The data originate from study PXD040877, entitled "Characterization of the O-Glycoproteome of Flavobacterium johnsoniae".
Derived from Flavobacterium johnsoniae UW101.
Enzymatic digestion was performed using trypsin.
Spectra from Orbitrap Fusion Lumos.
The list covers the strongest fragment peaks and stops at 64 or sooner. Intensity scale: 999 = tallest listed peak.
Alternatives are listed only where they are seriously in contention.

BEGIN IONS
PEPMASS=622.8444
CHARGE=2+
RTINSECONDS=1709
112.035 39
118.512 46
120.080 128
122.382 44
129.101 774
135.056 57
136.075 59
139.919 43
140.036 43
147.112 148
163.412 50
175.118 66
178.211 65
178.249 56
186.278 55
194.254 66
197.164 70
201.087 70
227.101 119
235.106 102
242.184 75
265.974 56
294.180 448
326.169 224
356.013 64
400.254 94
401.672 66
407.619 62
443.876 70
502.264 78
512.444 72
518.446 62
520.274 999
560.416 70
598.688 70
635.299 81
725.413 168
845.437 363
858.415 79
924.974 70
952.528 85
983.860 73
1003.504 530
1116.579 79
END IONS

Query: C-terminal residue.
Residue: lysine (K).

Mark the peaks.
| m/z | ion |
|---|---|
| 147.112 | y1 |
| 294.180 | y2 |
| 520.274 | y4 |
| 635.299 | y5 |
| 845.437 | y7 |
| 1003.504 | y9 |
| 1116.579 | y10 |
| 242.184 | b2 |
| 400.254 | b4 |
| 725.413 | b7 |
| 129.101 | y1-H2O |
| 502.264 | y4-H2O |
| 227.101 | internal PE |
| 326.169 | internal PLD |
| 120.080 | immonium F |

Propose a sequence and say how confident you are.
KISAPLDPEFK (99%)

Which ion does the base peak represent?
You are looking at y4 at m/z 520.274, which corresponds to the last 4 residues (PEFK), charge 1+.

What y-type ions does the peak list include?
y1, y2, y4, y5, y7, y9 and y10.

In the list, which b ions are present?
b2, b4 and b7.